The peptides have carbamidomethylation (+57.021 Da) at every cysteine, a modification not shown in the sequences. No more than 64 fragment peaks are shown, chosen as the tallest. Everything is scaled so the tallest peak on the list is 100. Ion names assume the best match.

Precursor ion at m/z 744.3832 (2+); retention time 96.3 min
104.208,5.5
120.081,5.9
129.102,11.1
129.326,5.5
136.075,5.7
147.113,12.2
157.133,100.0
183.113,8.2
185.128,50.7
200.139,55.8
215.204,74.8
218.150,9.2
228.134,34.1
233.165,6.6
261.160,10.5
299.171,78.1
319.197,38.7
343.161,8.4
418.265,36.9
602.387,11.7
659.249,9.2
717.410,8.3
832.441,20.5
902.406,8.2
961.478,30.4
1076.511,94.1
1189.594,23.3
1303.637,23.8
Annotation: y1 at 147.113; y2 at 218.150; y3 at 319.197; y4 at 418.265; y6 at 602.387; y7 at 717.410; y8 at 832.441; y9 at 961.478; y10 at 1076.511; y11 at 1189.594; y12 at 1303.637; b2 at 185.128; b3 at 299.171; y1-H2O at 129.102; y2-H2O at 200.139; a2 at 157.133; internal IN at 228.134; internal NLD at 343.161
ID: AINLDEDDAIVTAK - near certain
Chemical formula: C63H106N16O25 | Mass error: +0.2 ppm | Share of listed intensity explained: 82% | Cleavages seen: 11 of 13 | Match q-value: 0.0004 | Precursor neutral mass: 1486.752 Da | Order not shown by the fragments: A1-I2, A9-I10

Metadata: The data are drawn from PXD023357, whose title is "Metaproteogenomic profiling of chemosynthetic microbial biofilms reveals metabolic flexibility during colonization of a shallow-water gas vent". Sample conditions: organism: microbial mat metagenome (Epsilon- and Gammaproteobacteria); material: filamentous microbial biofilm; setting: shallow-water marine gas vent, about 3 m depth; extract: total protein, Laemmli buffer and urea, in-gel trypsin digest; method: label-free nanoLC-MS/MS, C18, Q Exactive HF, data-dependent acquisition. Protein cleavage by trypsin.